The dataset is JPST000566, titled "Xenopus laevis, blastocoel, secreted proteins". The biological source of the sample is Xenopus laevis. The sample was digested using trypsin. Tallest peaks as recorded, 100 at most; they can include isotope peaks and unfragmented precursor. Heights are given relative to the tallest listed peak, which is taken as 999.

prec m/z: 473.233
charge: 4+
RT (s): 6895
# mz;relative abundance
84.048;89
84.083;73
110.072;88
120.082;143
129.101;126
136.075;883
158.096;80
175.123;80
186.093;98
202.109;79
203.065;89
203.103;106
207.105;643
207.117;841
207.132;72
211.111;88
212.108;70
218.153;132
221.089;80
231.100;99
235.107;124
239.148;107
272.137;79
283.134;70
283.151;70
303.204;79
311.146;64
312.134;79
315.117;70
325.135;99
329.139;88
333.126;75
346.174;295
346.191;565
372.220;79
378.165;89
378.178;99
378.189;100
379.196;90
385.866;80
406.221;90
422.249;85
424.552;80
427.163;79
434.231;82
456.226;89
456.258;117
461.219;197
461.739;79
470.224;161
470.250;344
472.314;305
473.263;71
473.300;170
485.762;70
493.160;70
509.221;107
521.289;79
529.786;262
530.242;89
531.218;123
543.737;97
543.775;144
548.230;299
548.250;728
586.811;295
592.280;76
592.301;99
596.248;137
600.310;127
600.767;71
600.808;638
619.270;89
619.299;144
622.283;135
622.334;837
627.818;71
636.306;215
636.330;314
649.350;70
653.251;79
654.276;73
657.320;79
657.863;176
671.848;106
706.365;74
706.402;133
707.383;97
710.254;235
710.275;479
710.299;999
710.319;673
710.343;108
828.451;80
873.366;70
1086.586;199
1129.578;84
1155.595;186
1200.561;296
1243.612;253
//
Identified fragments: 175.123 y1, 346.191 y3, 461.219 y4, 548.250 y5, 619.270 y6, 231.100 b2, 406.221 b7²⁺, 470.250 b8²⁺, 1086.586 b9, 543.775 b9²⁺, 600.808 b10²⁺, 636.306 b11²⁺, 424.552 b11³⁺, 671.848 b12²⁺, 158.096 y1-NH3, 272.137 y2-NH3, 530.242 y5-H2O, 531.218 y5-NH3, 461.739 b8-NH3²⁺, 592.280 b10-NH3²⁺, 627.818 b11-NH3²⁺, 706.365 b13-H2O²⁺, 203.103 a2, 84.048 imm E-H2O, 120.082 imm F
Ranked matches:
1. TENRRPGQFNAASDGNR (prob. 99%)
Modifications: none
Formula: C75H120N30O28
Matched intensity: 25%
Source protein: Posterior protein-like (post3.S, A0A1L8EPW3)
Residues: 470-486
Protein's organism: Xenopus laevis
Precursor neutral mass: 1888.903 Da
Residues whose order the peaks leave open: T1-E2, N3-G7, G15-N16